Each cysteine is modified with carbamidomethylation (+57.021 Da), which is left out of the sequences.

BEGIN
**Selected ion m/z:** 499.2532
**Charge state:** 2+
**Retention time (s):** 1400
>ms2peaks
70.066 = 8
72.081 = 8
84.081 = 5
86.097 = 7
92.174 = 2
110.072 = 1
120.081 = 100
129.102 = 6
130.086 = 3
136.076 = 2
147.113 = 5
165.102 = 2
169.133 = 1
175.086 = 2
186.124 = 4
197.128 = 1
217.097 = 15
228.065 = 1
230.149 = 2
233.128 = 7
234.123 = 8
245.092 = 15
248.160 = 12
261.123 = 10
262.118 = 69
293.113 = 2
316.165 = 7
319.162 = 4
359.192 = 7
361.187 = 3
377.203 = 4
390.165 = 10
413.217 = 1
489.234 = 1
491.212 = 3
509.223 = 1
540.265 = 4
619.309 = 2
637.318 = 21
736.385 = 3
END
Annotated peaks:
mz,ion
147.113,y1
248.160,y2
377.203,y3
540.265,y4
637.318,y5
319.162,y5^2
736.385,y6
262.118,b2
361.187,b3
129.102,y1-H2O
130.086,y1-NH3
230.149,y2-H2O
359.192,y3-H2O
619.309,y5-H2O
245.092,b2-NH3
234.123,a2
169.133,internal VP-CO
197.128,internal VP
233.128,internal PY-CO
261.123,internal PY
293.113,internal YE
390.165,internal PYE
489.234,internal VPYE
491.212,internal PYET
70.066,imm. P
72.081,imm. V
84.081,imm. K-NH3
120.081,imm. F
136.076,imm. Y
What it could be: {"FNVPYETK": "secure"}
Modifications: none
Calculated monoisotopic mass: 996.4916 Da
Mass error: +0.2 ppm
From protein: N5-carboxyaminoimidazole ribonucleotide mutase (purE, B6EP27)
Precursor neutral mass: 996.492 Da

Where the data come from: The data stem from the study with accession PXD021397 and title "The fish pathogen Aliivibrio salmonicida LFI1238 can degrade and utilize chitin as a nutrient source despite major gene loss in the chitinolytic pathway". Biological source: Aliivibrio salmonicida LFI1238. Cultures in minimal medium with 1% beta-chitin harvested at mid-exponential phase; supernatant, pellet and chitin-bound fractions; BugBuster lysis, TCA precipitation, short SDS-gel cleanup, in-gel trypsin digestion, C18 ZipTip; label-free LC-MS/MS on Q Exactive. Experimental condition: strain: LFI1238; medium: minimal medium with 1% beta-chitin as sole carbon source; time: mid-exponential phase. Enzyme: trypsin. Measured on Q Exactive (HCD).